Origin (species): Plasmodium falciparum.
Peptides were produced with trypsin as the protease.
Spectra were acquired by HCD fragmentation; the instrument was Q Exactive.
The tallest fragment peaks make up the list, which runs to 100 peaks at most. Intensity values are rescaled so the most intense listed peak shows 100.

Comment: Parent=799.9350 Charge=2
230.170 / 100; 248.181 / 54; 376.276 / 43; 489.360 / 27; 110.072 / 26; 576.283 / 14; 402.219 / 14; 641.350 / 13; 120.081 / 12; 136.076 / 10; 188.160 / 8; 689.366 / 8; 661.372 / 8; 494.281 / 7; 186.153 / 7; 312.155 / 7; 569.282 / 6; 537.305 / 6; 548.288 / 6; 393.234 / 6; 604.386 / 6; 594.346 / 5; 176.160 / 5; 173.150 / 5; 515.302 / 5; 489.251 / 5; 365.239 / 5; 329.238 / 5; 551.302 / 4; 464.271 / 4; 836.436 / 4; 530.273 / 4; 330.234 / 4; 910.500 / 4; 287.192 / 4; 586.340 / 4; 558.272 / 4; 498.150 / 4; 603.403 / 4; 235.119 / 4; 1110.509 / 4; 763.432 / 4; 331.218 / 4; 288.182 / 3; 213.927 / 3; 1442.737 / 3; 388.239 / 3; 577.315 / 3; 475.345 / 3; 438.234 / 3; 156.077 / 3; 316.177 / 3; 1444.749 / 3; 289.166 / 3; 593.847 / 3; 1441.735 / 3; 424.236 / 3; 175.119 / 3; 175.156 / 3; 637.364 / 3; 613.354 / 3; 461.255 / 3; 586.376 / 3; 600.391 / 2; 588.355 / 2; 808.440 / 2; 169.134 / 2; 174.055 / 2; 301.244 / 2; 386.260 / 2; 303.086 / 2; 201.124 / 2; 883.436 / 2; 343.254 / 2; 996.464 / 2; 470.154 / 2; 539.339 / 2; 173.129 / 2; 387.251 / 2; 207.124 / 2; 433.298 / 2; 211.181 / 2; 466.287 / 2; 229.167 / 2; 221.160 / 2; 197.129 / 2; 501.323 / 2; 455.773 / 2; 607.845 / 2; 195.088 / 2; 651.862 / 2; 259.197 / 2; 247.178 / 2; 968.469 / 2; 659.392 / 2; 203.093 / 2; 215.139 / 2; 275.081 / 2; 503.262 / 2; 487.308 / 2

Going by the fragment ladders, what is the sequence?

The precursor, m/z 799.9350 with charge state 2+, has neutral mass 1597.855 Da.

y ladder as read from the C-terminus, with water plus a proton (19.018) as the base:
y1 376.276: +357.258 = K(+229.16)
y2 489.360: +113.084 = L/I
y3 603.403: +114.043 = N
y4 763.432: +160.029 = C(+57.02)
y5 910.500: +147.068 = F
How far from the last y ion to MH+? 688.36 = an unresolved gap

From the N-terminus, the b series, with one proton (1.007) as its origin:
b1 287.192: +286.185 = G with the terminal +229.16
b2 402.219: +115.027 = maybe D
b3 489.251: +87.032 = S
b4 576.283: +87.032 = S
b5 689.366: +113.083 = L/I
b6 836.436: +147.070 = F
b7 996.464: +160.028 = C(+57.02)
b8 1110.509: +114.045 = N
Difference between MH+ less water and the last b ion: 470.34 = maybe K(+229.16) + L/I; order not shown

Putting the steps together: (tmt)-G<gap 115.027>SSLFC(cam)NLK(tmt). This is not a full sequence. Any L could be I.

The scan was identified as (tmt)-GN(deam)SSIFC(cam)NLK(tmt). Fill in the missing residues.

115.027 Da is N(deam), whose residues add up to 115.027.
Total: 1597.854 Da calculated, 1597.855 Da from the precursor.

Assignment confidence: 99%
Peak labels:
  120.08 Imm-F
  230.17 intact tag
  259.20 a1
  287.19 b1
  376.28 y1
  402.22 b2
  461.26 a3
  489.25 b3
  489.36 y2
  548.29 a4
  558.27 b4-18
  576.28 b4
  586.38 y3-17
  603.40 y3
  661.37 a5
  689.37 b5
  763.43 y4
  808.44 a6
  836.44 b6
  910.50 y5
  968.47 a7
  996.46 b7
  1110.51 b8